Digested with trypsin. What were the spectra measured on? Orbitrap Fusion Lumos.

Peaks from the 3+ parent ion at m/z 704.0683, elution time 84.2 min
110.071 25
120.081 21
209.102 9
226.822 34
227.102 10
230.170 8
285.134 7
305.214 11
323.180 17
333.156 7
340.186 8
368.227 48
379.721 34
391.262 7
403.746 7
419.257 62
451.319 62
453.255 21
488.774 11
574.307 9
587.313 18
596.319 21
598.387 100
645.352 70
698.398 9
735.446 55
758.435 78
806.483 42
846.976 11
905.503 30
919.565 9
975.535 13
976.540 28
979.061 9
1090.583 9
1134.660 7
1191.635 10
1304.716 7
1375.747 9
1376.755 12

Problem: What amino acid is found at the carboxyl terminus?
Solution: Lysine (K)

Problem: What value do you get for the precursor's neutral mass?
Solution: Take the m/z, subtract 1.00728, multiply what remains by 3, and you get 2109.183 Da.

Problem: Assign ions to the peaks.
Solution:
- 110.071: immonium H
- 120.081: immonium F
- 209.102: internal AH
- 227.102: internal PE
- 285.134: internal HF
- 305.214: cleaved tag
- 333.156: internal FAN
- 340.186: internal PEI
- 368.227: y(3)++
- 391.262: a(1)
- 403.746: y(4)++
- 419.257: b(1)
- 451.319: y(1)
- 598.387: y(2)
- 645.352: b(3)
- 698.398: precursor-NH3+++
- 735.446: y(3)
- 758.435: b(4)
- 806.483: y(4)
- 905.503: b(5)
- 919.565: y(5)
- 976.540: b(6)
- 1090.583: b(7)
- 1134.660: y(7)
- 1191.635: b(8)
- 1304.716: b(9)
- 1375.747: b(10)
- 1376.755: b(10) isotope

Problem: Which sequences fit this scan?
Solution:
1) [+304.2071]-NPEIFANTLAHFK[+304.2071]: 99%

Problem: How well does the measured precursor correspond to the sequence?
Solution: Against the calculated m/z of 704.0695, the error is -1.8 ppm.